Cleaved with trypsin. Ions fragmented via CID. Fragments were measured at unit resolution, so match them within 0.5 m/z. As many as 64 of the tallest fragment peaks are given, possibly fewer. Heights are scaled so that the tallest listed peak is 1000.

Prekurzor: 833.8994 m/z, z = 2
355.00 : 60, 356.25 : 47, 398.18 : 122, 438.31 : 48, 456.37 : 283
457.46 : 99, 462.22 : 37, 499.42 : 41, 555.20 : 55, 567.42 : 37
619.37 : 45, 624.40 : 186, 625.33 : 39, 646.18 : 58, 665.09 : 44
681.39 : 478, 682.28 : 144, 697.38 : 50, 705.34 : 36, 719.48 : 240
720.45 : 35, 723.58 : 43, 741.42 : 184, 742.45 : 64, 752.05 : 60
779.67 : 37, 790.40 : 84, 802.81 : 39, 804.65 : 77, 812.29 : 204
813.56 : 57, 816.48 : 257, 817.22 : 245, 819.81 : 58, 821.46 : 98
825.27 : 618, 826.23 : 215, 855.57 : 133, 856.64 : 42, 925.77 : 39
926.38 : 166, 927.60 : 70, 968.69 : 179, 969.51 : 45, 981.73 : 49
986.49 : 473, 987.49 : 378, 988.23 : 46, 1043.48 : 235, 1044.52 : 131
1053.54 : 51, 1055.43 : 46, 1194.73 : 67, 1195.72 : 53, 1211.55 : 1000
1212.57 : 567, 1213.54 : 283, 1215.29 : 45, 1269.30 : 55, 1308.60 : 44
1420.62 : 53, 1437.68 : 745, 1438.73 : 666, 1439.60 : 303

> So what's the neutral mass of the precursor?
1665.784 Da; that is (m/z − 1.00728) times 2.

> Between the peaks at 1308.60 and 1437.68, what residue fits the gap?
Gap of 129.08 observed, consistent with residue mass 129.04 for glutamate (E).

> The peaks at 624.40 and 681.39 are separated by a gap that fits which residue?
gap=56.99; residue=glycine (G); residue mass=57.02

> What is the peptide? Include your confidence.
FLHTLENMGPAPEPN
ID confidence: 0.99

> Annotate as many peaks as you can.
y4 at 456.37 | y6 +PA at 624.40 | y7 +G at 681.39 | y8 +M at 812.29 | y9 +N at 926.38 | y10 +E at 1055.43 | b3 +FLH at 398.18 | b6 +TLE at 741.42 | b7 +N at 855.57 | b8 +M at 986.49 | b9 +G at 1043.48 | b11 +PA at 1211.55 | b12 +P at 1308.60 | b13 +E at 1437.68 | b13^2+ at 719.48 | b13-NH3 at 1420.62 | p-H2O^2+ at 825.27 | y4 iso1 at 457.46 | y6 iso1 at 625.33 | y7 iso1 at 682.28 | b6 iso1 at 742.45 | b7 iso1 at 856.64 | b8 iso1 at 987.49 | b9 iso1 at 1044.52 | b11 iso1 at 1212.57 | b13 iso1 at 1438.73

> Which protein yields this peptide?
Formate acetyltransferase (SAMN02745229_02783, A0A1M5ZWD1, Butyrivibrio fibrisolvens), residues 359 to 373; the same sequence is also encoded elsewhere (other genes: 2).

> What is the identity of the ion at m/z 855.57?
That's b7 at m/z 855.57, in other words the first 7 residues (FLHTLEN), charge 1+.

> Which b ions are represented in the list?
b3, b6, b7, b8, b9, b11, b12 and b13.

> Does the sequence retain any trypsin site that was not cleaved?
Zero.